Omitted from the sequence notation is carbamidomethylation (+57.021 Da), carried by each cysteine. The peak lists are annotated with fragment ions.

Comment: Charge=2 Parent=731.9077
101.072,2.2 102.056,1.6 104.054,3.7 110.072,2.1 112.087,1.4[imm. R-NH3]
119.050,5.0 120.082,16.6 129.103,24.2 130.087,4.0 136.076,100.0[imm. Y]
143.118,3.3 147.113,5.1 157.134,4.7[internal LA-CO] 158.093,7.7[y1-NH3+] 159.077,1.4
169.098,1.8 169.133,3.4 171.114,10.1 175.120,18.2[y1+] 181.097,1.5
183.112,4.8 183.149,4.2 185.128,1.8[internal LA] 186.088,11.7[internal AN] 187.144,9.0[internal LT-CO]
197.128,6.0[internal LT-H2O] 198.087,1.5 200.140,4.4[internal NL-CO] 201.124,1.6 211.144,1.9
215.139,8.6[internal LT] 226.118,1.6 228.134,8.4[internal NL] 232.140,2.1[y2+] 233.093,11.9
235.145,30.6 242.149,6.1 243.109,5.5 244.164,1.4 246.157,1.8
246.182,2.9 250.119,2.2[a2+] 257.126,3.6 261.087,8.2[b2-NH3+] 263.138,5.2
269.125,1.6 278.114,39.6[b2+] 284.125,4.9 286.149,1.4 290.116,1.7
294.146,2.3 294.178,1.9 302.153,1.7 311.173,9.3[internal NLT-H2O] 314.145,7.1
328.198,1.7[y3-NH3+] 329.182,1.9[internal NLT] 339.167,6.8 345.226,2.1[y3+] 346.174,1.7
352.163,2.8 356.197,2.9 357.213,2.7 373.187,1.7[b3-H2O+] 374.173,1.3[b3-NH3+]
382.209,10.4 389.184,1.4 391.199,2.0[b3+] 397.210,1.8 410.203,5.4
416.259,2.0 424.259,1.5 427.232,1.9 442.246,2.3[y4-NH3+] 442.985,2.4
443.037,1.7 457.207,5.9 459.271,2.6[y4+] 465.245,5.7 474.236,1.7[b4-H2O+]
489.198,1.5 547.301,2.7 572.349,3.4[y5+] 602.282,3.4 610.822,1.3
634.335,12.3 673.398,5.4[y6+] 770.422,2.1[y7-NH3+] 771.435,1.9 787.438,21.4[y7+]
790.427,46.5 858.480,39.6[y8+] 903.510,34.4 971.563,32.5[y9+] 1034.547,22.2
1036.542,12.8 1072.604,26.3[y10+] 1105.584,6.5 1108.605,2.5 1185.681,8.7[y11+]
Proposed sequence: YNLTLANTINIGR
Match probability: 0.99
Mods: none | Chemical formula: C64H107N19O20 | Theoretical neutral mass: 1461.7940 Da | Error: +4.7 ppm | Matched intensity: 50% | Measured neutral mass: 1461.801 Da | Residues whose order the peaks leave open: Y1-N2
Likely also present: LGANAMLGVSMAVAR, charge 2, m/z 730.89; its peaks: 171.114 b2+ | 242.149 b3+ | 246.157 y2+ | 416.259 y4+ | 427.232 b5+ | 547.301 y5+ | 634.335 y6+ | 790.427 y8+ | 903.510 y9+ | 1034.547 y10+ | 1105.584 y11+

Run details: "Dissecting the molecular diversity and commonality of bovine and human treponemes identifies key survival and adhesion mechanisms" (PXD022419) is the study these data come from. The sample: material: cell pellet. Enzymatic digestion was performed using trypsin. Instrument for these spectra: Q Exactive.